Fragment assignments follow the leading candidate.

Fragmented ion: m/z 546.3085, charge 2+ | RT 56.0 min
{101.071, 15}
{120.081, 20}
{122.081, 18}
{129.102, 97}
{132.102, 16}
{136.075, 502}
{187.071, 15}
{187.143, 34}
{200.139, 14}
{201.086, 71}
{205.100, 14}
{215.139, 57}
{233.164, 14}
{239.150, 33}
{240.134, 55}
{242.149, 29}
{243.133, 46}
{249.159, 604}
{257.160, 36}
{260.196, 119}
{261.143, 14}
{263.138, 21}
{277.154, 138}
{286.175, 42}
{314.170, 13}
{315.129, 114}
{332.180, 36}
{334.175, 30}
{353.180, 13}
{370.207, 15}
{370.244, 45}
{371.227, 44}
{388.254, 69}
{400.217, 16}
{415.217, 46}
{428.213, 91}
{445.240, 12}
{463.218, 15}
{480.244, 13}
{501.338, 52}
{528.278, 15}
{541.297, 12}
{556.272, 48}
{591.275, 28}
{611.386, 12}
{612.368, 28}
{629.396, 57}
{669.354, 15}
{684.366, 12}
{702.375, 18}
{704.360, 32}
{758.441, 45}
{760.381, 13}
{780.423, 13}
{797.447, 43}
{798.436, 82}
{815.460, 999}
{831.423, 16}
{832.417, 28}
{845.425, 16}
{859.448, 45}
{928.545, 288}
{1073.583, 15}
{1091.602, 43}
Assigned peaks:
  132.102 y1+ +L
  260.196 y2+ +K
  388.254 y3+ +Q
  501.338 y4+ +I
  629.396 y5+ +Q
  758.441 y6+ +E
  815.460 y7+ +G
  928.545 y8+ +L
  277.154 b2+ +YL
  334.175 b3+ +G
  463.218 b4+ +E
  591.275 b5+ +Q
  704.360 b6+ +I
  832.417 b7+ +Q
  370.244 y3-H2O+
  371.227 y3-NH3+
  612.368 y5-NH3+
  797.447 y7-H2O+
  798.436 y7-NH3+
  249.159 a2+
  1091.602 precursor+
  187.071 int. GE
  242.149 int. QI
  257.160 int. QK
  315.129 int. GEQ
  370.207 int. QIQ
  428.213 int. LGEQ
  101.071 immonium Q
  136.075 immonium Y
Match: YLGEQIQKL
ID confidence: near certain, 99%
Competing matches: none close
Mods: none
Theoretical neutral mass: 1090.6023 Da
Precursor mass error: +0.2 ppm
Share of listed intensity explained: 79%
Bonds covered: 8 of 8
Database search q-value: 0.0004
Protein match: Conserved oligomeric Golgi complex subunit 2 (COG2, Q14746)
Measured neutral mass: 1090.602 Da

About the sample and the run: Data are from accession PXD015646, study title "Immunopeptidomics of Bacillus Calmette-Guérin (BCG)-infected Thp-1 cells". Sample details: organism: Homo sapiens infected with Mycobacterium bovis BCG; strain: THP-1; material: macrophage-like cells (PMA-differentiated); treatment: infection with BCG-GFP; extract: HLA class I-bound peptides (W6/32 immunoprecipitation); fraction: pooled odd HPLC fractions. Digestion: none; peptides measured without protease treatment. Measurements were performed with Orbitrap Fusion Lumos as the instrument.